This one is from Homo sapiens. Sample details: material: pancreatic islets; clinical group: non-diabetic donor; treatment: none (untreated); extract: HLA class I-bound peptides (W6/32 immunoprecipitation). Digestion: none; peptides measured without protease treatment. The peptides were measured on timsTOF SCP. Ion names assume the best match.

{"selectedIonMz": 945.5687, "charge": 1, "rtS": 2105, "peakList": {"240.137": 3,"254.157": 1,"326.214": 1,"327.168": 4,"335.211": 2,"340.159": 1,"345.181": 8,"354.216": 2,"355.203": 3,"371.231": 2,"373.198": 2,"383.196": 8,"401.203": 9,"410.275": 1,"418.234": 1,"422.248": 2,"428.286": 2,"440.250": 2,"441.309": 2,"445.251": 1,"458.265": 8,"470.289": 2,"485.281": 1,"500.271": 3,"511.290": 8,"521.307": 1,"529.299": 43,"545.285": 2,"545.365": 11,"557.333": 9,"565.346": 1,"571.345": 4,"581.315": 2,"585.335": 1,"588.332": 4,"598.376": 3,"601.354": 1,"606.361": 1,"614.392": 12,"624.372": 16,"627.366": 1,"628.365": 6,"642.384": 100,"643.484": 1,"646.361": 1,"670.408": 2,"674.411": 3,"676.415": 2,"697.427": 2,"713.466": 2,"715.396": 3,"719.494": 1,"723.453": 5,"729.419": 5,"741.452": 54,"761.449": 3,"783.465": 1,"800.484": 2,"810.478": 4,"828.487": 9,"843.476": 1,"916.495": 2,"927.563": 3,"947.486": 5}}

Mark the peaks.
545.365 -> y5+ | 674.411 -> y6+ | 761.449 -> y7+ | 401.203 -> b4+ | 529.299 -> b5+ | 642.384 -> b6+ | 741.452 -> b7+ | 828.487 -> b8+ | 383.196 -> b4-H2O+ | 511.290 -> b5-H2O+ | 624.372 -> b6-H2O+ | 810.478 -> b8-H2O+ | 614.392 -> a6+ | 713.466 -> a7+ | 800.484 -> a8+ | 927.563 -> precursor-H2O+ | 327.168 -> internal SEK-H2O | 345.181 -> internal SEK | 371.231 -> internal EKI | 428.286 -> internal KIVS | 458.265 -> internal LSEK

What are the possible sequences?
#1 ALSEKIVSV	98%